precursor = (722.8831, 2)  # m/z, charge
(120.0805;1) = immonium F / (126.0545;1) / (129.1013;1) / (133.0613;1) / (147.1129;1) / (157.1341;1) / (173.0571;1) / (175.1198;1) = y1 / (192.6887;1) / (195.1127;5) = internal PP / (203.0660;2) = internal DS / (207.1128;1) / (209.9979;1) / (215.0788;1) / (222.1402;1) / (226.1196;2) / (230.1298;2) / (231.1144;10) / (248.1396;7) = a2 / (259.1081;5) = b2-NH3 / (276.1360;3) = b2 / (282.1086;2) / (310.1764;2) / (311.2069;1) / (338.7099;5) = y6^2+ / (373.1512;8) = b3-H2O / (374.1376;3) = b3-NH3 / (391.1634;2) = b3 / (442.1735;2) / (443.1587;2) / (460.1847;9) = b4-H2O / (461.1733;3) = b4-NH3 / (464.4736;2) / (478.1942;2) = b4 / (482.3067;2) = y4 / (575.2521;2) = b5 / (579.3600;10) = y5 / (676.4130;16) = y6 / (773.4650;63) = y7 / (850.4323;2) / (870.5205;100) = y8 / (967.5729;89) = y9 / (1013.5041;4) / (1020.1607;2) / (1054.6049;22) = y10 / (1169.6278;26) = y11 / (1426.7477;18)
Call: QFDSPPPPPPLPR, 99%
Mods: none | Bonds covered: 9 of 12 | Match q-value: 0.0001 | Neutral mass: 1443.752 Da | Order not shown by the fragments: Q1-F2, P10-P12

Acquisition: The study covers Spodoptera frugiperda and Trichoplusia ni. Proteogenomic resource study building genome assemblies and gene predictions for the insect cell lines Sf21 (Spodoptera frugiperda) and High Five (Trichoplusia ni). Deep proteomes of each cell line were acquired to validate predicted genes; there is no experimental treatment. Cleaved with trypsin. Fragment peaks have been charge-reduced to 1+ wherever their charge could be determined.